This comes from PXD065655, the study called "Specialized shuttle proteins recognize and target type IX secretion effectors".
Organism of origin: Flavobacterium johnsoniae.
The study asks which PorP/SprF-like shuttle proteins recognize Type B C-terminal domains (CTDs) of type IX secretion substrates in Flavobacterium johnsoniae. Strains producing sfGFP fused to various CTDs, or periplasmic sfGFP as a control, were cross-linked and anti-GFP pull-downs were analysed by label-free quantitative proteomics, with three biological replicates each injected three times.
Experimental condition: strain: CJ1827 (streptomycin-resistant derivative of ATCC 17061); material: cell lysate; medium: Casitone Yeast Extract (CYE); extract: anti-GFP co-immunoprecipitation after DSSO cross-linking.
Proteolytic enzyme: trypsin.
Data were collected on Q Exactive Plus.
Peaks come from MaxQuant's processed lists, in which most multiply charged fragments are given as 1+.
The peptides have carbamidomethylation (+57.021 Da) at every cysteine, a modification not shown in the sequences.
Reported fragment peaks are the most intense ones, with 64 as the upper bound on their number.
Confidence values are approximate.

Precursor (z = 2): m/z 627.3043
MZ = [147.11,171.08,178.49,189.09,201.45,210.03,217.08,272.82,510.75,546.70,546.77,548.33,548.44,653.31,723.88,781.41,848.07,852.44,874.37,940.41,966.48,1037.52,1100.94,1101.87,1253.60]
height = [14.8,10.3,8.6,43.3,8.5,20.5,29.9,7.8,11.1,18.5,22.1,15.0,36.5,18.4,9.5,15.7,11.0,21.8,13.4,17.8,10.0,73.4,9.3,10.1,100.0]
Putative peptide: SEANAKEFTEK (prob. 0.99)
Chemical formula: C53H84N14O21
Calculated mass: 1252.5935 Da
Explained intensity: 61%
Backbone bonds with an ion: 6 of 10
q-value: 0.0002
Protein match: Uncharacterized protein (SAMN05444388_101867, A0A1M5HHU3)
Location: 32-42
Organism: Flavobacterium johnsoniae
Measured neutral mass: 1252.594 Da
Residues whose order the peaks leave open: S1-E2, E7-E10
Marked peaks: 147.11 = y1, 653.31 = y5, 781.41 = y6, 852.44 = y7, 966.48 = y8, 1037.52 = y9, 217.08 = b2, 510.75 = y9-NH3++, 189.09 = a2, 1253.60 = precursor